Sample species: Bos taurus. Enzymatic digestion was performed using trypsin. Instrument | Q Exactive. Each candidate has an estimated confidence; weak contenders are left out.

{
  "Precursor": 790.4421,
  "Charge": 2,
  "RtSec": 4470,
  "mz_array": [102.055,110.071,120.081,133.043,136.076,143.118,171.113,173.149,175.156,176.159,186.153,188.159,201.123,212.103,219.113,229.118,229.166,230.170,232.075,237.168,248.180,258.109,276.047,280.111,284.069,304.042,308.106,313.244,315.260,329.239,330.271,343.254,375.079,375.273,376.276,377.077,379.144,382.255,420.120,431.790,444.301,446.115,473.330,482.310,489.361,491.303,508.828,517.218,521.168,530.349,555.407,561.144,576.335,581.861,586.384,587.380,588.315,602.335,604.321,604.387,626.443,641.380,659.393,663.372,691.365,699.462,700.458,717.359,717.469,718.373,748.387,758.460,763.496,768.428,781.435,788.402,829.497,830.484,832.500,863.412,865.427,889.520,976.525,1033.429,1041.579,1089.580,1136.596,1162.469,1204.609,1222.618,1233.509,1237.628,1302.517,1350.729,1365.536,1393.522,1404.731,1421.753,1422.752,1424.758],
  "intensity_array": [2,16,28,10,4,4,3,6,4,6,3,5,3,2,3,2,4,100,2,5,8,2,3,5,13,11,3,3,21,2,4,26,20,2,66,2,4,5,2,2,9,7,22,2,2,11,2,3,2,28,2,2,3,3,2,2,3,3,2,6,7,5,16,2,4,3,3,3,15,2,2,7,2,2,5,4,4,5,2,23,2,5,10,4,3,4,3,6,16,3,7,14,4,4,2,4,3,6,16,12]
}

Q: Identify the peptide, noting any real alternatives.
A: (+229.16)-ITC(+57.02)SGDLLDK(+229.16) (near certain, 99%)

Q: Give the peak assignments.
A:
376.28: y1
491.30: y2
604.39: y3
717.47: y4
832.50: y5
889.52: y6
1237.63: y9
343.25: b1
444.30: b2
691.37: b4
748.39: b5
863.41: b6
1089.58: b8
1204.61: b9
699.46: y4-H2O
315.26: a1
576.34: a3
663.37: a4
781.44: precursor-H2O 2+
420.12: internal C(+57.02)SGD
133.04: imm(C(cam))
230.17: cleaved tag

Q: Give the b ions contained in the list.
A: b1, b2, b4, b5, b6, b8 and b9.

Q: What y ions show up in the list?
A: y1, y2, y3, y4, y5, y6 and y9.

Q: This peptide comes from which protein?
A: Ig-like domain-containing protein (A6QM09), residues 39 to 48.

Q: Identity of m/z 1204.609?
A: The peak at m/z 1204.609 is the ion b9, which here means the first 9 residues (ITCSGDLLD), charge 1+.